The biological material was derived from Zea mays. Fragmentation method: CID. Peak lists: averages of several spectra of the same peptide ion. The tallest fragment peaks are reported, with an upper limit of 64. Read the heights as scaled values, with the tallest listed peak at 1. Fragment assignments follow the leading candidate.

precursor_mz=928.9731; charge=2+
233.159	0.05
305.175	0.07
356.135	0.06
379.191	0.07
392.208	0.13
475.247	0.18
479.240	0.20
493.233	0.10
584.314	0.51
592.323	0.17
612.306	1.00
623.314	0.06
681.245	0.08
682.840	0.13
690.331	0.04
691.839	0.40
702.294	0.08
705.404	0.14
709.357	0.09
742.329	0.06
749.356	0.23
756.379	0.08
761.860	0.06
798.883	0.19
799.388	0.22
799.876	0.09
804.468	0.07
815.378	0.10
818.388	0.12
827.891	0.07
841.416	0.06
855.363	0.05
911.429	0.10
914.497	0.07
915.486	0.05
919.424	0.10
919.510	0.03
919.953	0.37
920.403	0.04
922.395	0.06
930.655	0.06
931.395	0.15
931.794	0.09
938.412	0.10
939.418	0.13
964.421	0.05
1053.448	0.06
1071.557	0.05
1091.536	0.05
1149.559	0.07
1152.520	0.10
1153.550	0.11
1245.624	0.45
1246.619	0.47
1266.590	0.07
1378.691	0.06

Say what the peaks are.
305.175: y3 +TGK
392.208: y4 +S
479.240: y5 +S
592.323: y6 +L
705.404: y7 +L
804.468: y8 +V
919.510: y9 +D
1091.536: y11 +GD
1245.624: y13 +PG
623.314: y13²⁺
691.839: y14²⁺ +H
749.356: y15²⁺ +D
798.883: y16²⁺ +V
475.247: b4
612.306: b5 +H
709.357: b6 +P
938.412: b9 +GGD
1053.448: b10 +D
1152.520: b11 +V
1378.691: b13 +LL
682.840: y14-H2O²⁺
920.403: b9-H2O
818.388: b16-H2O²⁺
233.159: a2
584.314: a5
919.953: p-H2O²⁺
799.388: y16²⁺+i
799.876: y16²⁺+2i
1246.619: y13+i

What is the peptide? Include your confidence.
FLVDHPGGDDVLLSSTGK
Estimated confidence: confident